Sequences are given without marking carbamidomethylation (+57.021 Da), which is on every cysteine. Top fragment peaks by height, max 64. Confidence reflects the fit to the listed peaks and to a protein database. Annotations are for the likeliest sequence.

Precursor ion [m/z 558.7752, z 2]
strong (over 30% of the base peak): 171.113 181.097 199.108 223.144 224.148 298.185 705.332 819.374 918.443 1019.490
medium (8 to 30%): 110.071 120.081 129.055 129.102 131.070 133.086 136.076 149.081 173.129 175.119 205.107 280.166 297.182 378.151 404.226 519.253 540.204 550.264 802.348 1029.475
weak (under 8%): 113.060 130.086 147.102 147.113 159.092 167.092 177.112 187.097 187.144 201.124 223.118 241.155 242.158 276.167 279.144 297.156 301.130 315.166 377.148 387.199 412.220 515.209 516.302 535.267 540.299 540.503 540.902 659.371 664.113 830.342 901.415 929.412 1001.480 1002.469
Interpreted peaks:
159.092  Imm-W
171.113  a2
173.129  internal TV-CO
175.119  y1
181.097  b2-H2O
199.108  b2
201.124  internal TV
276.167  y2
280.166  b3-H2O
297.156  internal TVN-H2O
301.130  internal NW
315.166  internal TVN
387.199  y3-NH3
404.226  y3
412.220  b4
519.253  y4
550.264  parent-NH3++
705.332  y5
802.348  y6-NH3
819.374  y6
901.415  y7-NH3
918.443  y7
1001.480  y8-H2O
1002.469  y8-NH3
1019.490  y8
Peptide call: PTVNWDQTR
Estimated confidence: very high, 99%
Alternative assignments: none close
Theoretical neutral mass: 1115.5360 Da
Intensity explained: 59%
Backbone bonds with an ion: 8 of 8
Neutral mass: 1115.536 Da
Specificity: one end was not made by the enzyme

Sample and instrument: In terms of species, the sample is from Drosophila melanogaster. The sample: material: ovary; genotype: transgenic Zucchini-TurboID; treatment: bait: Zucchini-TurboID; extract: streptavidin-enriched biotinylated peptides. Enzymatic digestion was performed using trypsin. These are HCD spectra acquired on Orbitrap Eclipse.